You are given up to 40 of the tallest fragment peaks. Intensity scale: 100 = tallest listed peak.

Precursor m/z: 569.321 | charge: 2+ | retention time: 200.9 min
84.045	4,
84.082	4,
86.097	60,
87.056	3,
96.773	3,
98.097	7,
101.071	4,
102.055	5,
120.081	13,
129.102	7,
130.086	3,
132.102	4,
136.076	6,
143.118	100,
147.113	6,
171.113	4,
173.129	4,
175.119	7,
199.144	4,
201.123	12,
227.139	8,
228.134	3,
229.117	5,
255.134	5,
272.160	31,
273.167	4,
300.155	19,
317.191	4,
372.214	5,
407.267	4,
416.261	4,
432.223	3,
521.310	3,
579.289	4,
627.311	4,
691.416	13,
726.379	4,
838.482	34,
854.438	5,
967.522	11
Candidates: {"[Carbamidomethyl]-LEFGLNFLK": "85%", "something else": "15%"}
Modified residues: carbamidomethylation on the N-terminus
Elemental formula: C55H84N12O14
Calculated monoisotopic mass: 1136.6230 Da
Bonds covered: 6 of 8
Peak identities:
y1	147.113
y3	407.267
y4	521.310
y6	691.416
y7	838.482
y8	967.522
b1	171.113
b2	300.155
y1-H2O	129.102
y1-NH3	130.086
a1	143.118
a2	272.160
int LN	228.134
int FGLN	432.223
immonium E-H2O	84.045
immonium K-NH3	84.082
immonium L/I	86.097
immonium N	87.056
immonium E	102.055
immonium F	120.081

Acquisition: Protease for the digest: trypsin. Tandem mass spectra were obtained on Q Exactive by means of HCD fragmentation.